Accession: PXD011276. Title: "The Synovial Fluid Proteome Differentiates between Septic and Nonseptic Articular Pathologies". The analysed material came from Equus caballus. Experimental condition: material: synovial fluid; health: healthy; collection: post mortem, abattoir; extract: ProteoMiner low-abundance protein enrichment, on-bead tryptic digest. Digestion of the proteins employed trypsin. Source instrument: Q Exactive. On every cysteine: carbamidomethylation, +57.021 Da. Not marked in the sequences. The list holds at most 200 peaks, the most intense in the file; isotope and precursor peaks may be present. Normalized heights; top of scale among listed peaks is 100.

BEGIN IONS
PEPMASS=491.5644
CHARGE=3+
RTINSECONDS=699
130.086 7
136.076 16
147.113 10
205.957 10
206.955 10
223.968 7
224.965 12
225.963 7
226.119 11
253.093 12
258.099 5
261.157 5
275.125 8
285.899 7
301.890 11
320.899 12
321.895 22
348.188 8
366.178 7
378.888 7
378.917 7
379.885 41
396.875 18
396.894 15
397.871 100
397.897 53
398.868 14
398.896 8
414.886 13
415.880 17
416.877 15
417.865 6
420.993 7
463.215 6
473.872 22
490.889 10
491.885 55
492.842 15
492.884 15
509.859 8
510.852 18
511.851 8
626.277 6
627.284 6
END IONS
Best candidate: LDHHTDKYDSNK
Estimated confidence: probable
PTMs: none | Calculated mass: 1471.6692 Da | Error: +1.5 ppm | Bonds covered: 6 of 11 | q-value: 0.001 | Neutral mass: 1471.671 Da | Order not shown by the fragments: L1-H3, H4-K7
Assigned peaks:
147.113 → y1
261.157 → y2
348.188 → y3
463.215 → y4
626.277 → y5
366.178 → b3
130.086 → y1-NH3
136.076 → immonium Y